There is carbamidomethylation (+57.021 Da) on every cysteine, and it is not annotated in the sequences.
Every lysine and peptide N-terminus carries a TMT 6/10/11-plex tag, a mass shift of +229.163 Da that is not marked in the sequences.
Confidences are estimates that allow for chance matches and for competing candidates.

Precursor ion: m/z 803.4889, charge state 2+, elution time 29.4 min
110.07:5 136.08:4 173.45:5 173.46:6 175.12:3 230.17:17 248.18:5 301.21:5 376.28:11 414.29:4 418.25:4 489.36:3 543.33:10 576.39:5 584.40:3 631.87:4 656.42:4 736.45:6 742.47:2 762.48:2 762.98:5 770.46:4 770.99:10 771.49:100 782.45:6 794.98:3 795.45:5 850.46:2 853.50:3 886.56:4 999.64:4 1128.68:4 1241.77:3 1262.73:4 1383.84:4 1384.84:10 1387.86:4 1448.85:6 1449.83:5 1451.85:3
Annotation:
230.17  tag ion
301.21  b1
376.28  y1
414.29  b2
489.36  y2
543.33  b3
576.39  y3
656.42  b4
742.47  a5
770.46  b5
771.49  prec-CH4SO^2
794.98  prec-NH3^2
853.50  b6-CH4SO
886.56  y6-CH4SO
999.64  y7-CH4SO
1128.68  y8-CH4SO
1241.77  y9-CH4SO
Assignment: ALELNM[Oxidation]LSLK (almost certain)
Modifications: oxidation on M6
Molecular formula: C66[13C]8H130N14[15N]2O20S
Calculated mass: 1604.9577 Da
Mass error: +3.4 ppm
Share of listed intensity explained: 63%
Bond coverage: 8 of 9
From protein: Phosphoserine aminotransferase (PSAT1, Q9Y617)
Protein positions: 324-333
Protein's organism: Homo sapiens
Residues whose order the peaks leave open: M6-L7

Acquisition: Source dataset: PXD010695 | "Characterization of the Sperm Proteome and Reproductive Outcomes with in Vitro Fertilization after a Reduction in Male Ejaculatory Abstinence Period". The material is from Homo sapiens. Conditions of this sample: material: sperm from semen; clinical group: normal. The peptides result from digestion with trypsin. Spectra were recorded on Orbitrap Fusion using HCD fragmentation.